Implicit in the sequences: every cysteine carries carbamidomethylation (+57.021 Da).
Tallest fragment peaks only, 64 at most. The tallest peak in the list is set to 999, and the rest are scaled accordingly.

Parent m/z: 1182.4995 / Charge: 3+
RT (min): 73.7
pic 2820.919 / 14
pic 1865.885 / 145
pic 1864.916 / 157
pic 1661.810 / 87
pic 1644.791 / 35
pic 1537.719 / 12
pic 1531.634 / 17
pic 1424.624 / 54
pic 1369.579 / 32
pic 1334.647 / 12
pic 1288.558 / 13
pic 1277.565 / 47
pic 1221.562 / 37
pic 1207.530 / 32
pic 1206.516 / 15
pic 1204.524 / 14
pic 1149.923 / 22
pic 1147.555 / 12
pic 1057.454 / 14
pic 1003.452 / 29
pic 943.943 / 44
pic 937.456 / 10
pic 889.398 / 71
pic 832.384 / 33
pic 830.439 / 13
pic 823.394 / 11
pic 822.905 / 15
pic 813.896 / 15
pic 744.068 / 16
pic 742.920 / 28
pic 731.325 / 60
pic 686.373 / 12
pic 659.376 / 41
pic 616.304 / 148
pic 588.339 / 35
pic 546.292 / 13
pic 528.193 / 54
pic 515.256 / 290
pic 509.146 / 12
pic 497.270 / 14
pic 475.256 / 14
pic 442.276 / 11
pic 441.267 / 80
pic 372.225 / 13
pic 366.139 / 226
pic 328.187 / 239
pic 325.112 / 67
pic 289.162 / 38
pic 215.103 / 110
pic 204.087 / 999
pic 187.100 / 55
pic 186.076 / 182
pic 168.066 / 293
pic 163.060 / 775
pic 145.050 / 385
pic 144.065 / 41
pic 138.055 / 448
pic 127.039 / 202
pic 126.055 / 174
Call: DVIIFANGTDTPENR carrying about 1882 Da of N-glycan of unsettled composition, taking the precursor as the M+2 isotope peak, 90%
Precursor neutral mass: 3544.477 Da
Interpreted peaks: y(2) = 289.16, y(4) = 515.26, y(5) = 616.30, y(6) = 731.33, y(7) = 832.38, y(8) = 889.40, y(9) = 1003.45, y(11) = 1221.56, y(12) = 1334.65, b(2) = 215.10, b(3) = 328.19, b(4) = 441.27, b(5) = 588.34, b(6) = 659.38, b(8) = 830.44, b(11) = 1147.56, y(10)-NH3 = 1057.45, y(11)-NH3 = 1204.52, ox HexNAc fragment = 138.06, ox HexNAc fragment = 144.07, ox HexNAc-2H2O = 168.07, ox HexNAc-H2O = 186.08, ox HexNAc = 204.09, ox HexHexNAc = 366.14, ox Hex2HexNAc = 528.19, Y5^2 = 1277.57, Y0 = 1661.81, Y1 = 1864.92

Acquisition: Source species: Cercospora armoraciae. Sample conditions: material: hyphal exudate droplets; medium: potato dextrose agar; time: 20 days growth. Proteins were proteolysed with trypsin. Measured on Orbitrap Fusion Lumos.